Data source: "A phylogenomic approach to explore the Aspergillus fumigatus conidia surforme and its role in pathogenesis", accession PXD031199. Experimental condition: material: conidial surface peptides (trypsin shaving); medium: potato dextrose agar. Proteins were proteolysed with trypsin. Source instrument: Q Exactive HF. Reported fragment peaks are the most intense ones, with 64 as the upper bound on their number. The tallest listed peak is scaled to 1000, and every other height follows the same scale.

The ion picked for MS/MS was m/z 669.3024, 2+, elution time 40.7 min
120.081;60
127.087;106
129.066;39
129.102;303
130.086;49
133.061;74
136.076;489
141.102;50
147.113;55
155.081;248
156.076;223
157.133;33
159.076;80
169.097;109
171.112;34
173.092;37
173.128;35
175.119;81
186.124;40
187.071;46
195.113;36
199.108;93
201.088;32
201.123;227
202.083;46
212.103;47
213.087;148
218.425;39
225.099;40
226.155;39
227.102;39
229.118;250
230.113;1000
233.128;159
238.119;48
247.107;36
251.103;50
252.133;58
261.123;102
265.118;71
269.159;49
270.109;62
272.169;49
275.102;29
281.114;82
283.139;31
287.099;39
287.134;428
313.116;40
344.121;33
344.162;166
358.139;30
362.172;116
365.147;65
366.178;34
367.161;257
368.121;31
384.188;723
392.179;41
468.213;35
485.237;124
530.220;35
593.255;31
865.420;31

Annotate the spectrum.
int(PG-28) (127.087); y1 (133.061); immonium Y (136.076); int(PG) (155.081); int(TP-28) (171.112); int(TP) (199.108); a2 (201.123); int(SN) (202.083); y2-18 (212.103); y2-17 (213.087); b2 (229.118); y2 (230.113); int(PY-28) (233.128); int(YT-18) (247.107); int(YS) (251.103); int(PGP) (252.133); int(PY) (261.123); int(YT) (265.118); y3-17 (270.109); y3 (287.134); int(PYT-18) (344.162); int(PYT) (362.172); int(YSN) (365.147); y4-18 (366.178); y4-17 (367.161); y4 (384.188); b3 (392.179); y5-17 (468.213); y5 (485.237); b5 (593.255)

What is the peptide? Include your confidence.
VEYSNPYTPGPN (0.99)

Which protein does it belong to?
Conidial surface nicotinamide adenine dinucleotide glycohydrolase nadA (nadA, Q4WL81, Aspergillus fumigatus), residues 222 to 233 (not unique: other genes encoding it, 4).